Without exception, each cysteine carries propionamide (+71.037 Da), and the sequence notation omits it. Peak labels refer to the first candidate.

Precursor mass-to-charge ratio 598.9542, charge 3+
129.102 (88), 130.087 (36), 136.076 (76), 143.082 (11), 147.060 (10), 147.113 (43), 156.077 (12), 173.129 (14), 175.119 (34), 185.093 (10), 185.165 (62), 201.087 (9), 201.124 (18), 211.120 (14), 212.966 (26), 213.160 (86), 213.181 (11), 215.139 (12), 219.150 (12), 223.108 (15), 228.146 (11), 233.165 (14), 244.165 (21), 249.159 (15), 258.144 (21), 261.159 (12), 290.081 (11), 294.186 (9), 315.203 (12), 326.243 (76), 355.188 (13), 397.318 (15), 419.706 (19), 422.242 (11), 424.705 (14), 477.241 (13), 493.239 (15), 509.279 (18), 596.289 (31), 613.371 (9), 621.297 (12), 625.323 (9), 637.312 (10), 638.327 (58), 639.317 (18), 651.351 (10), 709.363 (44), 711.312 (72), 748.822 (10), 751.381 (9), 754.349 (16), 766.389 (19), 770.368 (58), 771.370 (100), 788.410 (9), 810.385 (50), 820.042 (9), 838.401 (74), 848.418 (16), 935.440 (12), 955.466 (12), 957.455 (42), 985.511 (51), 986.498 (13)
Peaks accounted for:
y1 147.113
y3 422.242
y4 596.289
y5 711.312
y6 810.385
y7 957.455
b2 228.146
b5 509.279
b6 638.327
b7 709.363
b7 2+ 355.188
b8 838.401
b8 2+ 419.706
b9 2+ 493.239
y1-H2O 129.102
y1-NH3 130.087
y2-NH3 258.144
b2-NH3 211.120
b6-NH3 621.297
ID: ARPPSEAEFVDCFQK
Estimated confidence: near certain
Mods: only the fixed ones; Formula: C79H119N21O25S; Precursor mass error: +0.1 ppm; Matched intensity: 40%; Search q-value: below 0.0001; Organism: Bos taurus; Order not shown by the fragments: A1-R2, P3-S5, F13-Q14

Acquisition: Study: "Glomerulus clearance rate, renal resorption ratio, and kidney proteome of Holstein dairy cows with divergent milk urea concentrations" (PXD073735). Taxon: Bos taurus. Sample details: strain: German Holstein; material: kidney cortex and medulla; medium: total mixed ration, 15% crude protein. The protease used was trypsin. The experiment used Q Exactive HF as its mass spectrometer.